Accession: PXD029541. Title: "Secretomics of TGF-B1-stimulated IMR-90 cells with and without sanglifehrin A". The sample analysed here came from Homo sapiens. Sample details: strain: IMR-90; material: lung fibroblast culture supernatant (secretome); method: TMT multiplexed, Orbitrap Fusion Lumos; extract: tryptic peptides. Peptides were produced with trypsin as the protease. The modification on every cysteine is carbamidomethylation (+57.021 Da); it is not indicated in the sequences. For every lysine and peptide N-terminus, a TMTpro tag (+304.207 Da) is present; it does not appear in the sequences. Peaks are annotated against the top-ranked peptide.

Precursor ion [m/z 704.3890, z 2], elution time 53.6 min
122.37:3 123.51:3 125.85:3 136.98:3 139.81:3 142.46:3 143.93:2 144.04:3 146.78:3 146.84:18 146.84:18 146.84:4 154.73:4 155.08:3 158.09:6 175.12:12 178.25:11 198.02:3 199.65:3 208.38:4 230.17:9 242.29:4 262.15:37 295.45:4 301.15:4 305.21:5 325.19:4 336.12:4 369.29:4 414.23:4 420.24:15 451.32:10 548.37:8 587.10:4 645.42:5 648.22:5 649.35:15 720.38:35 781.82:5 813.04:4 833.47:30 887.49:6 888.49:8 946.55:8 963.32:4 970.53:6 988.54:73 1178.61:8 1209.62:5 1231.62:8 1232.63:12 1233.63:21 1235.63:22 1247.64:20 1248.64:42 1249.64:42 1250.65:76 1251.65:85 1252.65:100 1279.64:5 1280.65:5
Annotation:
ion	m/z
y1 +R	175.12
y2 +S	262.15
y9	887.49
y10 +T	988.54
b1 +D	420.24
b4 +TGA	649.35
b5 +A	720.38
b6 +L	833.47
b7 +L	946.55
y1-NH3	158.09
y10-H2O	970.53
internal-TGAA	301.15
cleaved tag	305.21
Call: DTGAALLAESR - almost certain
Modified residues: only the fixed ones
Formula: C53[13C]7H103N15[15N]2O21
Calculated mass: 1406.7690 Da
Share of listed intensity explained: 28%
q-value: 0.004
Source protein: Sulfhydryl oxidase 1 (QSOX1, O00391)
Position in protein: 646-656
Organism: Homo sapiens
Precursor neutral mass: 1406.763 Da